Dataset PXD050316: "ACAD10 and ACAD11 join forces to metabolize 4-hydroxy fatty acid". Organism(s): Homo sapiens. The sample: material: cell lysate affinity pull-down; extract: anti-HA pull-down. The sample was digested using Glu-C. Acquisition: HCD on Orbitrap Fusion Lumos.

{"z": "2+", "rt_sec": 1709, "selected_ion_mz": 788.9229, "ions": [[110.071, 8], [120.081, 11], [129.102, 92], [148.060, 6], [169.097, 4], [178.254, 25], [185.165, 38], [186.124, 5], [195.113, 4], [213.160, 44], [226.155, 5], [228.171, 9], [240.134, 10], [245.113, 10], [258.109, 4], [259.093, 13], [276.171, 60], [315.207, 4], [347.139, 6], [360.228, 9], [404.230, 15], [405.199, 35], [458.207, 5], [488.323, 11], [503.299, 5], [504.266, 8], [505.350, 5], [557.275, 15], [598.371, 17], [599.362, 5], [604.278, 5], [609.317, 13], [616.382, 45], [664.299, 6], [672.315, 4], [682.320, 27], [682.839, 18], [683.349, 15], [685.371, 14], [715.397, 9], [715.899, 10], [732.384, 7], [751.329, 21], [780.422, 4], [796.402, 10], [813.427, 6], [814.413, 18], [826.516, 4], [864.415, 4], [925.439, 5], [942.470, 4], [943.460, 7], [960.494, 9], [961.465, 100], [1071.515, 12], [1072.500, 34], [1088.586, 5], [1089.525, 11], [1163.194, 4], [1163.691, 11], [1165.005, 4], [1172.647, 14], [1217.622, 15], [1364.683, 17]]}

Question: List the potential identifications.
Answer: IVFKQPISC[Carbamidomethyl]VKEE (confident)

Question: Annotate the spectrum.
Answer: imm F = 120.081 | y1 = 148.060 | a2 = 185.165 | b2 = 213.160 | int VK = 228.171 | y2-H2O = 259.093 | int FK = 276.171 | int SC[Carbamidomethyl]V = 347.139 | b3 = 360.228 | int FKQ = 404.230 | y3 = 405.199 | int PISC[Carbamidomethyl] = 458.207 | b4 = 488.323 | int VFKQ = 503.299 | y4 = 504.266 | int PISC[Carbamidomethyl]V = 557.275 | b5-H2O = 598.371 | y10^2 = 609.317 | b5 = 616.382 | y5 = 664.299 | int PISC[Carbamidomethyl]VK = 685.371 | b12^2 = 715.397 | b12^2 isotope = 715.899 | y12^2 = 732.384 | y6 = 751.329 | b7 = 826.516 | y7 = 864.415 | y8-H2O = 943.460 | y8 = 961.465 | y9-H2O = 1071.515 | y9-NH3 = 1072.500 | y9 = 1089.525 | b10 = 1172.647 | y10 = 1217.622 | y11 = 1364.683

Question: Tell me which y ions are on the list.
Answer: y1, y3, y4, y5, y6, y7, y8, y9, y10, y11 and y12.

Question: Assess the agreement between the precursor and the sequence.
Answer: The m/z should be 788.9238 in theory, so the error is -1.2 ppm.